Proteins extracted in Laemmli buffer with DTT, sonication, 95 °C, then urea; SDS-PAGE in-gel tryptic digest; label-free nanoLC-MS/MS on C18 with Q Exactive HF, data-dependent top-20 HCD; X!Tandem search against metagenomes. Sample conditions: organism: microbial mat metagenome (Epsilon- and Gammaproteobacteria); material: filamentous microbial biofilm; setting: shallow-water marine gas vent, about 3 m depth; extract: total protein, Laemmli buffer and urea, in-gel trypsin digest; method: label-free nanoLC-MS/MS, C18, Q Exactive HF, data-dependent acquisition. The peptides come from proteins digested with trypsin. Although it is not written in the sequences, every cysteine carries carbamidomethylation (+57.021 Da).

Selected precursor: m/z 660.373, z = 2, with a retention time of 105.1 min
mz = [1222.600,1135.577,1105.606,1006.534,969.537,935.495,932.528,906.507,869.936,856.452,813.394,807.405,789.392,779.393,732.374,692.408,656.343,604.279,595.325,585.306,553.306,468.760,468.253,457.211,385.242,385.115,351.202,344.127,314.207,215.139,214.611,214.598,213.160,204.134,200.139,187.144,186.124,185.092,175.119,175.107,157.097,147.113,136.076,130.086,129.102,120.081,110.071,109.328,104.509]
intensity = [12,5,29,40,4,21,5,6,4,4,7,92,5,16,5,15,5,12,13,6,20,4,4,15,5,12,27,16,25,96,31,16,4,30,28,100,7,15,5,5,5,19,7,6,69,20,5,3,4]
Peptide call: TLVAKPDMLFGK
Estimated probability: 99%
Calculated monoisotopic mass: 1318.7319 Da
Bonds covered: 9 of 11
Neutral mass: 1318.731 Da
Order not shown by the fragments: T1-L2, P6-D7
Peaks accounted for: 147.113 [y1]; 204.134 [y2]; 351.202 [y3]; 595.325 [y5]; 807.405 [y7]; 935.495 [y8]; 468.253 [y8++]; 1006.534 [y9]; 1105.606 [y10]; 553.306 [y10++]; 215.139 [b2]; 314.207 [b3]; 385.242 [b4]; 856.452 [b8]; 969.537 [b9]; 129.102 [y1-H2O]; 130.086 [y1-NH3]; 186.124 [y2-H2O]; 789.392 [y7-H2O]; 187.144 [a2]; 200.139 [internal-AK]; 213.160 [internal-LV]; 344.127 [internal-PDM]; 457.211 [internal-PDML]; 604.279 [internal-PDMLF]; 120.081 [imm. F]